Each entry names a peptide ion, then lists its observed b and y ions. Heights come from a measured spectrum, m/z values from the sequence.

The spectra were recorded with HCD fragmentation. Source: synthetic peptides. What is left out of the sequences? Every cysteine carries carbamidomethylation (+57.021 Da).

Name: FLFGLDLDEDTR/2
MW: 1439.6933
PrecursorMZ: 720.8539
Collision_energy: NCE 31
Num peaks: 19
175.119 80 y1
261.160 909 b2
276.167 549 y2
391.194 60 y3
408.228 110 b3
465.250 120 b4
488.733 30 y8²⁺
520.236 190 y4
578.334 20 b5
590.778 160 y10²⁺
635.263 300 y5
647.320 20 y11²⁺
693.361 40 b6
748.347 410 y6
863.374 809 y7
976.458 250 y8
1033.480 899 y9
1180.548 999 y10
1293.632 30 y11

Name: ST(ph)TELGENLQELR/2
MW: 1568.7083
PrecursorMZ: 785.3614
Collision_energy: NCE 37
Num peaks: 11
175.119 190 y1
288.203 150 y2
417.246 80 y3
545.304 130 y4
658.388 120 y5
772.431 230 y6
901.474 160 y7
958.495 999 y8
1071.579 480 y9
1200.622 150 y10
1301.670 50 y11

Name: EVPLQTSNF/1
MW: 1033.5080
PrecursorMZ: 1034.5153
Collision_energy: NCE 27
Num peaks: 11
229.118 30 b2
280.129 20 y2
326.171 30 b3
367.161 10 y3
439.255 20 b4
567.314 50 b5
596.267 110 y5
668.361 60 b6
709.352 10 y6
755.393 20 b7
806.404 999 y7

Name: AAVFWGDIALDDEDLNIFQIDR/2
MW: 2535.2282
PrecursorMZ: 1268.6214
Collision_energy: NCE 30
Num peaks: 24
143.081 110 b2
175.119 559 y1
242.150 999 b3
290.146 390 y2
389.218 430 b4
403.230 330 y3
531.289 519 y4
575.298 330 b5
632.319 170 b6
678.357 879 y5
747.346 260 b7
791.441 240 y6
860.430 150 b8
905.484 390 y7
931.467 120 b9
1018.568 629 y8
1133.595 290 y9
1262.638 330 y10
1377.664 470 y11
1492.691 629 y12
1605.776 460 y13
1676.813 569 y14
1789.897 90 y15
1961.945 90 y17

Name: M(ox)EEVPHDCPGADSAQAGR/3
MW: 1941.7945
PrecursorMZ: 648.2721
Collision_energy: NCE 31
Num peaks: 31
175.119 30 y1
232.140 40 y2
277.085 220 b2
303.178 130 y3
406.128 220 b3
427.671 40 b7²⁺
431.236 180 y4
465.225 310 y10²⁺
502.273 180 y5
505.196 60 b4
507.686 100 b8²⁺
545.241 60 y11²⁺
584.724 50 b10²⁺
589.305 490 y6
602.249 20 b5
671.284 300 y13²⁺
704.332 490 y7
719.810 999 y14²⁺
739.308 20 b6
769.344 190 y15²⁺
775.369 230 y8
832.391 300 y9
833.866 130 y16²⁺
854.335 20 b7
898.387 80 y17²⁺
929.444 839 y10
1014.366 60 b8
1089.474 230 y11
1204.501 230 y12
1341.560 50 y13
1438.613 20 y14

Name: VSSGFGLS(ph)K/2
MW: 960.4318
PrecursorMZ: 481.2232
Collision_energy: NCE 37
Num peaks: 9
147.113 400 y1
187.108 999 b2
314.111 290 y2
427.195 50 y3
484.217 160 y4
631.285 80 y5
688.307 200 y6
775.339 170 y7
862.371 160 y8

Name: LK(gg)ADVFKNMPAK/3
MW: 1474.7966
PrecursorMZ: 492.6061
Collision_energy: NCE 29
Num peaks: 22
147.113 869 y1
218.150 140 y2
315.203 669 y3
344.694 100 y6²⁺
356.229 250 b2
418.228 180 y7²⁺
446.243 200 y4
467.763 380 y8²⁺
515.788 130 b8²⁺
525.276 160 y9²⁺
542.293 280 b4
560.286 609 y5
560.795 999 y10²⁺
581.308 210 b9²⁺
641.362 310 b5
681.864 819 y11²⁺
688.381 500 y6
788.430 160 b6
835.449 240 y7
934.518 70 y8
1049.545 110 y9
1120.582 80 y10

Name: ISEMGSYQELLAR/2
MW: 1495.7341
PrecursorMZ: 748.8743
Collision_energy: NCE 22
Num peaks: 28
175.119 160 y1
201.123 260 b2
246.156 350 y2
330.166 509 b3
359.240 320 y3
446.748 10 y7²⁺
461.206 240 b4
472.324 150 y4
518.228 90 b5
518.775 20 y9²⁺
584.295 270 y10²⁺
601.367 220 y5
605.260 60 b6
648.816 390 y11²⁺
692.332 350 y12²⁺
729.425 360 y6
768.323 50 b7
892.489 330 y7
896.382 40 b8
979.521 320 y8
1025.424 50 b9
1036.542 999 y9
1138.509 90 b10
1167.583 420 y10
1251.593 70 b11
1296.625 150 y11
1322.630 30 b12
1383.657 130 y12

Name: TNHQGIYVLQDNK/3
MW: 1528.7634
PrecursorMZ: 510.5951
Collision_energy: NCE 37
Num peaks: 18
147.113 132 y1
216.098 29 b2
261.156 705 y2
269.622 29 b5²⁺
309.166 29 y5²⁺
326.164 15 b6²⁺
353.157 309 b3
376.183 529 y3
407.696 15 b7²⁺
481.215 220 b4
504.241 397 y4
538.237 661 b5
617.325 999 y5
651.321 632 b6
716.394 338 y6
814.384 323 b7
879.457 132 y7
913.453 59 b8

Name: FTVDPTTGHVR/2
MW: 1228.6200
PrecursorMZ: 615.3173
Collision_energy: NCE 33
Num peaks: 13
175.119 480 y1
249.123 220 b2
274.187 60 y2
384.212 220 y7²⁺
441.725 70 y8²⁺
468.268 40 y4
491.259 110 y9²⁺
569.315 110 y5
670.363 120 y6
767.416 999 y7
882.443 280 y8
981.511 160 y9
1082.559 50 y10

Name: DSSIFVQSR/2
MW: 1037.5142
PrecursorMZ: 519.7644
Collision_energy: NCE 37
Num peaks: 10
175.119 120 y1
203.066 70 b2
262.151 110 y2
290.098 60 b3
390.210 230 y3
403.182 10 b4
489.278 400 y4
636.346 999 y5
749.430 160 y6
836.462 130 y7

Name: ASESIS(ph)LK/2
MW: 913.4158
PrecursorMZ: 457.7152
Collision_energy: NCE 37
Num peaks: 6
147.113 809 y1
159.076 999 b2
260.197 719 y2
427.195 300 y3
627.311 250 y5
843.386 70 y7